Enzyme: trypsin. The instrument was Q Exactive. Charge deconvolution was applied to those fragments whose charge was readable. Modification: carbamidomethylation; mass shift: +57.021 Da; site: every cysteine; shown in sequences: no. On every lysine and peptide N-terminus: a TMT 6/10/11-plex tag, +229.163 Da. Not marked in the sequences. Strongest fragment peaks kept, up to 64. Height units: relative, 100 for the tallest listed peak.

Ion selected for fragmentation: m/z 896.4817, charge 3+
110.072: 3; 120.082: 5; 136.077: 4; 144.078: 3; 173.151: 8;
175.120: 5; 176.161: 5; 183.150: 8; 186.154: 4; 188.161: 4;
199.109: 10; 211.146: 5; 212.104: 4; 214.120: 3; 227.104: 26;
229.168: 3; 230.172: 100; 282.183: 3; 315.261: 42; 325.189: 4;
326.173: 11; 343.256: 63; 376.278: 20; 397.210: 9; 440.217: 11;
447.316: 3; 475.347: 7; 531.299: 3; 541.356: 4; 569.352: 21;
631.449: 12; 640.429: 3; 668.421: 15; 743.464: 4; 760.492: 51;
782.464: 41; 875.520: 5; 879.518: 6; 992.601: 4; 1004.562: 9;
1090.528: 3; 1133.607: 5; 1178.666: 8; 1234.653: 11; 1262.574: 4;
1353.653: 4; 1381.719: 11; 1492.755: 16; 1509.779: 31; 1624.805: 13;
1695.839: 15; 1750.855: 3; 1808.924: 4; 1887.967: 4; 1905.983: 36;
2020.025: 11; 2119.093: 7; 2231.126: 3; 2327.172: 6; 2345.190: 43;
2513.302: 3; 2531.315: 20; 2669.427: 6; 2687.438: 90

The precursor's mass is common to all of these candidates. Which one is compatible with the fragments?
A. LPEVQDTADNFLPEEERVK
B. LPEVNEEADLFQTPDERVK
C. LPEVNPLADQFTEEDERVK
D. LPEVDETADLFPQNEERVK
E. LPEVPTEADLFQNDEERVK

Answer: C
Matching the b and y ions to the spectrum gives 10 for A, 13 for B, 24 for C, 10 for D and 11 for E.

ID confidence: 99%
Ions assigned:
y1 +K 376.278
y2 +V 475.347
y3 +R 631.449
y4 +E 760.492
y5 +D 875.520
y6 +E 1004.562
y7 +E 1133.607
y8 +T 1234.653
y9 +F 1381.719
y10 +Q 1509.779
y11 +D 1624.805
y12 +A 1695.839
y13 +L 1808.924
y14 +P 1905.983
y15 +N 2020.025
y16 +V 2119.093
y18 +PE 2345.190
b1 +L 343.256
b3 +PE 569.352
b4 +V 668.421
b5 +N 782.464
b6 +P 879.518
b7 +L 992.601
b9 +AD 1178.666
y4-17 743.464
y10-17 1492.755
y14-18 1887.967
y17-17 2231.126
y18-18 2327.172
a1 315.261
a3 541.356
a4 640.429
precursor 2687.438
internal-PL-28 183.150
internal-PE-28 199.109
internal-PL 211.146
internal-NP 212.104
internal-VN 214.120
internal-PE 227.104
internal-PLA 282.183
internal-NPL 325.189
internal-PEV 326.173
internal-PLAD 397.210
internal-PEVN 440.217
Imm-F 120.082
intact tag 230.172